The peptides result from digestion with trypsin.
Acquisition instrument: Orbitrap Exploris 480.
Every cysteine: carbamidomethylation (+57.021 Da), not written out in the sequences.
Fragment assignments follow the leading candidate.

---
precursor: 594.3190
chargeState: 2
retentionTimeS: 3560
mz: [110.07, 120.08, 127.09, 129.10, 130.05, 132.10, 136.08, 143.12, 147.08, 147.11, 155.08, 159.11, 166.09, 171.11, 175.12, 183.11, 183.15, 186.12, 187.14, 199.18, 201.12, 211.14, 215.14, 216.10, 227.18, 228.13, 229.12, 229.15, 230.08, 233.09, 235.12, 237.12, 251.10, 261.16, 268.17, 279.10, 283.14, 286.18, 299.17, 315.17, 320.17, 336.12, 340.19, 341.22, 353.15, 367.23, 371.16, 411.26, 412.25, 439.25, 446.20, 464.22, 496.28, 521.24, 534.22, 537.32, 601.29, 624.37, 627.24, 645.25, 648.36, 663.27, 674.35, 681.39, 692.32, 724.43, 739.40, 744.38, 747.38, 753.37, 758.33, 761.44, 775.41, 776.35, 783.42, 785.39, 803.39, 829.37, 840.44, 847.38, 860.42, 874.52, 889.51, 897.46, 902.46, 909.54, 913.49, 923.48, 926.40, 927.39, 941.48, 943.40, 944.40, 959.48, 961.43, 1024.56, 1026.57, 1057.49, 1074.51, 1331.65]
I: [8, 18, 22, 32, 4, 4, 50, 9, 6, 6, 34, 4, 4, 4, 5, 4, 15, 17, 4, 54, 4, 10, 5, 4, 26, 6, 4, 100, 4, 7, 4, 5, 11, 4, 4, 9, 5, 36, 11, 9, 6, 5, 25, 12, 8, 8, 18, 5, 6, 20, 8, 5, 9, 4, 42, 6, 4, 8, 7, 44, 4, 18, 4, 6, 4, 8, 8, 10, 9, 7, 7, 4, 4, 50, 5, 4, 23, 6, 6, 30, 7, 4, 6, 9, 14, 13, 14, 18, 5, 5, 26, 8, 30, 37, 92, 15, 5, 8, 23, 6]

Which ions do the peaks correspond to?
mz,ion
229.15,y2
136.08,imm. Y
959.48,b9
286.18,y3
941.48,b9-H2O
340.19,internal-PIE
803.39,b7
439.25,internal-PIEV
1024.56,y10
902.46,b8
909.54,y9
251.10,a2
211.14,y2-H2O
496.28,y5-H2O
279.10,b2
724.43,y7
446.20,b4-H2O
367.23,y4-H2O
464.22,b4
336.12,b3
785.39,b7-H2O
132.10,y1
268.17,y3-H2O
674.35,b6

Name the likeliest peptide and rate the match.
  YDGKPIEVGPL [0.99]

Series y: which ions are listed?
y1, y2, y3, y7, y9 and y10.

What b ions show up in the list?
b2, b3, b4, b6, b7, b8 and b9.

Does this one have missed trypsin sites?
No.